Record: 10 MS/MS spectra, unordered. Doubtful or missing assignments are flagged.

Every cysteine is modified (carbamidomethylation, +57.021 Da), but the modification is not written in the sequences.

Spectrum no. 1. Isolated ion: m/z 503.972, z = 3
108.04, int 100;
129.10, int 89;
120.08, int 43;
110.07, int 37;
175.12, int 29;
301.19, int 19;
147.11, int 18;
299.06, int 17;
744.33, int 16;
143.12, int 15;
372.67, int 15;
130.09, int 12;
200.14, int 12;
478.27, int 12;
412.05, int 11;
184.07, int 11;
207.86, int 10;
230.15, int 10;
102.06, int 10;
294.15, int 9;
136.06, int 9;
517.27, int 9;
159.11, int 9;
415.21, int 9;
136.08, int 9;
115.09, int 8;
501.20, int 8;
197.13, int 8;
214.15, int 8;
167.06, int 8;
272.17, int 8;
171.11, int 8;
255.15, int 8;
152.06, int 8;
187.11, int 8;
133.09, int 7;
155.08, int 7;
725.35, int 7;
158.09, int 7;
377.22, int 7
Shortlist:
  QIILSVAEGVAKPGK, low
What each peak is:
102.06 → immonium E
129.10 → y1-H2O
130.09 → y1-NH3
147.11 → y1
187.11 → y2-NH3
214.15 → a2
301.19 → y3

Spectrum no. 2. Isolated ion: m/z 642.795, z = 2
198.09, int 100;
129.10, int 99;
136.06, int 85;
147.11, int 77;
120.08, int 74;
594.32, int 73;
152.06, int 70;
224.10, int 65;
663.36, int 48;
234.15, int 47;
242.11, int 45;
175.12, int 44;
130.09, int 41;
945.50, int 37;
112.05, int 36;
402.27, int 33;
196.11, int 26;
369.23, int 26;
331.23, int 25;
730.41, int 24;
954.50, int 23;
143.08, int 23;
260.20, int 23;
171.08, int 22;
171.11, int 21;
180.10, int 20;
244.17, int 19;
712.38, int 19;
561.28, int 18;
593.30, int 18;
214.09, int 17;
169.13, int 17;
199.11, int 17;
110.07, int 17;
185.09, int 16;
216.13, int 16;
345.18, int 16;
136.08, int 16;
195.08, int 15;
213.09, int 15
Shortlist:
  S(ph)TASQDNVAALK, low
  ST(ph)ASQDNVAALK, low
The doubt is over which residue is modified.
From protein: Aureobasidin-resistance protein (NCU02282, Q7S586) | Taxon: Neurospora crassa
What each peak is for the first candidate:
129.10 → y1-H2O
130.09 → y1-NH3
147.11 → y1
171.08 → b2-H3PO4
242.11 → b3-H3PO4
260.20 → y2
331.23 → y3
402.27 → y4
730.41 → y7
945.50 → y9

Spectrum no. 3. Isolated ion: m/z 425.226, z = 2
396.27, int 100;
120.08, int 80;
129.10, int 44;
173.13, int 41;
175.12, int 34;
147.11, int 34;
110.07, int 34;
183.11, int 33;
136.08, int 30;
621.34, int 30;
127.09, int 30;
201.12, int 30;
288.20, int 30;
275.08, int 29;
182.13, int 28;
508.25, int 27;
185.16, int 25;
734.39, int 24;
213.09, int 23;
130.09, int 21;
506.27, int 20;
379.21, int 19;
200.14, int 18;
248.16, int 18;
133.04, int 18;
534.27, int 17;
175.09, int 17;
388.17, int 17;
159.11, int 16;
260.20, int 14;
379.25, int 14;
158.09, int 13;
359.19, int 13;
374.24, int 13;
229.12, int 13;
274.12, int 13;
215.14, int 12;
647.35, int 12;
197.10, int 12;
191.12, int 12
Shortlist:
  LDLMETK, fairly high
From protein: Thioesterase domain-containing protein (NCU00584, Q7SI66) | Taxon: Neurospora crassa
What each peak is:
129.10 → y1-H2O
130.09 → y1-NH3
147.11 → y1
201.12 → a2
229.12 → b2
248.16 → y2
359.19 → y3-H2O
508.25 → y4

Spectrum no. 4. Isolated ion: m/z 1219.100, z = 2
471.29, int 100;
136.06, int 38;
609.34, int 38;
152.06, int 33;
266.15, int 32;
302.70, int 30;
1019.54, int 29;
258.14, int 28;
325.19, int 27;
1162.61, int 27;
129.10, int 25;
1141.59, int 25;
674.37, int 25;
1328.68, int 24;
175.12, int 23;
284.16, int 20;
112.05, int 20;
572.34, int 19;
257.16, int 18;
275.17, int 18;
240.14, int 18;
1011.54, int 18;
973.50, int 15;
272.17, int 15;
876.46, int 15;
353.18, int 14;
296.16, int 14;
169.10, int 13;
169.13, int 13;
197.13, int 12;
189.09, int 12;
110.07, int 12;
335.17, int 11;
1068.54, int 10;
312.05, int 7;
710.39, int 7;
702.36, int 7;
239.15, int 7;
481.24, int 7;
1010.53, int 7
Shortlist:
  TSLPPASAGKTPS(ph)PTTYQTPVQK, fairly high
From protein: Coronin (crn, Q7RXM4) | Taxon: Neurospora crassa
What each peak is:
129.10 → y1-H2O
189.09 → b2
257.16 → y2-H2O
258.14 → y2-NH3
266.15 → internal-PPA
275.17 → y2
284.16 → b3-H2O
325.19 → internal-PVQ
353.18 → internal-PPAS
471.29 → y4
481.24 → internal-PPASAG
572.34 → y5
1011.54 → b11
1019.54 → y20-H3PO4(2+)
1162.61 → y10
1328.68 → y12-H3PO4

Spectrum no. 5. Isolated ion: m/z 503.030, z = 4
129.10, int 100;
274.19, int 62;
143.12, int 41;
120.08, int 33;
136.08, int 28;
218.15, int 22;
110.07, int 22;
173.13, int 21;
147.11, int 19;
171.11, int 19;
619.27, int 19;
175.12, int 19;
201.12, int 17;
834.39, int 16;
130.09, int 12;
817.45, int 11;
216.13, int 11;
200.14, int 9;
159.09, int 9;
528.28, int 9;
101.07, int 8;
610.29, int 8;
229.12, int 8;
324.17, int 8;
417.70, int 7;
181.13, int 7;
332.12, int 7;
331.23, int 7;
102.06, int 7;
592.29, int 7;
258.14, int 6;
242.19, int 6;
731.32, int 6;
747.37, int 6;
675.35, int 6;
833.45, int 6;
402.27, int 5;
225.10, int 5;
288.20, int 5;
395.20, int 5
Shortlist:
  VSHASQIDILKGESAAALAK, fairly high
From protein: ELK domain-containing protein (NCU04826, Q7S6K9) | Taxon: Neurospora crassa
What each peak is:
101.07 → immonium Q
102.06 → immonium E
110.07 → immonium H
129.10 → y1-H2O
130.09 → y1-NH3
147.11 → y1
200.14 → y2-H2O
201.12 → y2-NH3
218.15 → y2
324.17 → b3
331.23 → y3
395.20 → b4
402.27 → y4
592.29 → b6-H2O
610.29 → b6
817.45 → y9

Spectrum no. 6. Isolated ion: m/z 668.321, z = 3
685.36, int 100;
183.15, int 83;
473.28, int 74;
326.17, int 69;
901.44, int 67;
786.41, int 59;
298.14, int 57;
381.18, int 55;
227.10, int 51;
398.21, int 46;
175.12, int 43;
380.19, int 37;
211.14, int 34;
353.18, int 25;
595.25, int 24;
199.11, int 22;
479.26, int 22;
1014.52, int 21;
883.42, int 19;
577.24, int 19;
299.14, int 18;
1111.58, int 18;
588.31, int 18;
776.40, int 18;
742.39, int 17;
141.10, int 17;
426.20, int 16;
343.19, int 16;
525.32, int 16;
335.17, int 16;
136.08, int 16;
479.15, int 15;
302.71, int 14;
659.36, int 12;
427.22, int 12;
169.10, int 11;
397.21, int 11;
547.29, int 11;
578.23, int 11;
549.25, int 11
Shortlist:
  QT(ph)SVVPEAPLDTPDNALR, low
  QTS(ph)VVPEAPLDTPDNALR, low
The doubt is over which residue is modified.
From protein: Nuclear condensin complex subunit 3 (NCU06216, Q7SBA7) | Taxon: Neurospora crassa
What each peak is for the first candidate:
141.10 → internal-AP-CO
169.10 → internal-AP
175.12 → y1
183.15 → internal-PL-CO
199.11 → internal-TP
211.14 → internal-PL
227.10 → internal-PE
298.14 → internal-PEA
299.14 → b3-H3PO4
326.17 → internal-VPE
343.19 → y6(2+)
397.21 → internal-VPEA
398.21 → b4-H3PO4
427.22 → internal-PLDT
473.28 → y4
479.15 → b4-NH3
547.29 → y10-H2O(2+)
577.24 → b5-H2O
578.23 → b5-NH3
588.31 → y5
595.25 → b5
685.36 → y6
786.41 → y7
883.42 → y8-H2O
901.44 → y8
1014.52 → y9
1111.58 → y10

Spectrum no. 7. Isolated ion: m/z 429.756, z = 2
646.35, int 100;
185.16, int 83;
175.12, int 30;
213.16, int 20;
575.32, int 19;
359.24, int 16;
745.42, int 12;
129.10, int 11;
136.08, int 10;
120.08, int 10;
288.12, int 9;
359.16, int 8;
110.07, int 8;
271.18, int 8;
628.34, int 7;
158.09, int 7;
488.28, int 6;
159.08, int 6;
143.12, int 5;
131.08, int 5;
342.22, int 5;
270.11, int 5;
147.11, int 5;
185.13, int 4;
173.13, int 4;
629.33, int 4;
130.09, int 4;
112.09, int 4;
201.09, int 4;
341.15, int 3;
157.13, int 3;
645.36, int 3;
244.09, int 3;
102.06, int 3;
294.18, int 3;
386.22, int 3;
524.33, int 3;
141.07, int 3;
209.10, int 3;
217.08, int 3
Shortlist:
  LVASEALR, high
From protein: Acetolactate synthase small subunit (ilv-4, Q1K5I3) | Taxon: Neurospora crassa
What each peak is:
102.06 → immonium E
112.09 → immonium R-NH3
131.08 → internal-AS-CO
141.07 → internal-AS-H2O
157.13 → internal-AL-CO
158.09 → y1-NH3
159.08 → internal-AS
175.12 → y1
185.13 → internal-AL
185.16 → a2
201.09 → internal-EA
213.16 → b2
217.08 → internal-SE
270.11 → internal-ASE-H2O
271.18 → y2-NH3
288.12 → internal-ASE
342.22 → y3-NH3
359.16 → internal-ASEA
359.24 → y3
488.28 → y4
575.32 → y5
628.34 → y6-H2O
629.33 → y6-NH3
646.35 → y6
745.42 → y7

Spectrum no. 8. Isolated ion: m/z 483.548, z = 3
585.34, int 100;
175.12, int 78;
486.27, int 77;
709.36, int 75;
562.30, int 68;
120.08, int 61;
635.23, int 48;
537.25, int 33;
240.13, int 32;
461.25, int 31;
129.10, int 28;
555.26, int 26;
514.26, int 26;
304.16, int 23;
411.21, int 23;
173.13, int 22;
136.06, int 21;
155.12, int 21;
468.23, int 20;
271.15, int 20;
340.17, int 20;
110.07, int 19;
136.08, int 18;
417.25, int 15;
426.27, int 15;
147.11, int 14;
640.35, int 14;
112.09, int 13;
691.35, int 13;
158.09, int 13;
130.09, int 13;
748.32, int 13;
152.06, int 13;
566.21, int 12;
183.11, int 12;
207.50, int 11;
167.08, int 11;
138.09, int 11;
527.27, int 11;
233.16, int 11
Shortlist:
  RNS(ph)AGSIVS(ph)IER, high
From protein: Nucleoporin NUP188 (NCU00199, Q7RXM6) | Taxon: Neurospora crassa
What each peak is:
112.09 → immonium R-NH3
158.09 → y1-NH3
175.12 → y1
271.15 → b2
304.16 → y2
340.17 → b3-H3PO4
411.21 → b4-H3PO4
417.25 → y3
468.23 → b5-H3PO4
486.27 → y4-H3PO4
555.26 → b6-H3PO4
566.21 → b5
585.34 → y5-H3PO4
635.23 → b6-H2O
748.32 → b7-H2O

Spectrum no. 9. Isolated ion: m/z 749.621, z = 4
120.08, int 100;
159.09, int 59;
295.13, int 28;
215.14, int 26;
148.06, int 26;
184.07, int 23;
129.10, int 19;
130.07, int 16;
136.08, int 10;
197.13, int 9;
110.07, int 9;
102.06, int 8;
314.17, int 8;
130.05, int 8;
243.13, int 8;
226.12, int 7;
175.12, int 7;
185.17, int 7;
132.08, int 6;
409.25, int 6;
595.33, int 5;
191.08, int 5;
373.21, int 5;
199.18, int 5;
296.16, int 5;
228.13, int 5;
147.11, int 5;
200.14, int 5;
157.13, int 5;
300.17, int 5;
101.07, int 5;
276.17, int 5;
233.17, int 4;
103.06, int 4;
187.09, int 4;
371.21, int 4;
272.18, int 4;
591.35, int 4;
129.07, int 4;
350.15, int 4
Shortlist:
  EIALWFKPEELNQWNHHSAAWIFE, low
What each peak is:
101.07 → immonium Q
102.06 → a1
110.07 → immonium H
120.08 → immonium F
130.05 → y1-H2O
148.06 → y1
159.09 → immonium W
200.14 → internal-LN-CO
215.14 → a2
228.13 → internal-LN
243.13 → b2
276.17 → internal-FK
295.13 → y2
296.16 → b3-H2O
314.17 → b3
371.21 → internal-ALW
409.25 → b4-H2O
595.33 → b5-H2O

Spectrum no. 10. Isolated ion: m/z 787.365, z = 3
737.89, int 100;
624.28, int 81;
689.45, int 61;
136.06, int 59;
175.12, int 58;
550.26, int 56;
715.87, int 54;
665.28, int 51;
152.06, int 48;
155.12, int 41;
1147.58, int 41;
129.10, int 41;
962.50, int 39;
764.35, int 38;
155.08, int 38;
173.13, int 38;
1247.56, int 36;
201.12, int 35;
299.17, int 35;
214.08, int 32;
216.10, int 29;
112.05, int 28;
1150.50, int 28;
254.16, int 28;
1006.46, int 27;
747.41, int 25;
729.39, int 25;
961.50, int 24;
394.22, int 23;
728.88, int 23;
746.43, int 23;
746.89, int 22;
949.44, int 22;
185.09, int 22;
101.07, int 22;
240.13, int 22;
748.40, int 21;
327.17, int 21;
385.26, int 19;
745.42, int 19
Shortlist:
  TNSSKLS(ph)LTTPGSGGQVDNSSSR, very low
  TNSS(ph)KLSLTTPGSGGQVDNSSSR, very low
  TNS(ph)SKLSLTTPGSGGQVDNSSSR, very low
  TNSSKLSLTT(ph)PGSGGQVDNSSSR, very low
The doubt is over which residue is modified.
From protein: Translation initiation factor eIF4E3 (NCU09546, Q7S2B5) | Taxon: Neurospora crassa
What each peak is for the first candidate:
101.07 → immonium Q
175.12 → y1
216.10 → b2
550.26 → y5
624.28 → y13(2+)
665.28 → y6
764.35 → y7
949.44 → y9
1006.46 → y10
1150.50 → y12
1247.56 → y13

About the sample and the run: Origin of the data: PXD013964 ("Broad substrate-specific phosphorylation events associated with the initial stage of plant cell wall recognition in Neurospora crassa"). The sample was sourced from Neurospora crassa. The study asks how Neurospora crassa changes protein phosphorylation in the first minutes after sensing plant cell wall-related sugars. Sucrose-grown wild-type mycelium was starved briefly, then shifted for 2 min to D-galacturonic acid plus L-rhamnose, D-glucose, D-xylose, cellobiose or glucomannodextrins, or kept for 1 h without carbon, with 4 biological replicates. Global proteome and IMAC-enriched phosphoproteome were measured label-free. The digest was prepared with trypsin. Instrument used: Q Exactive.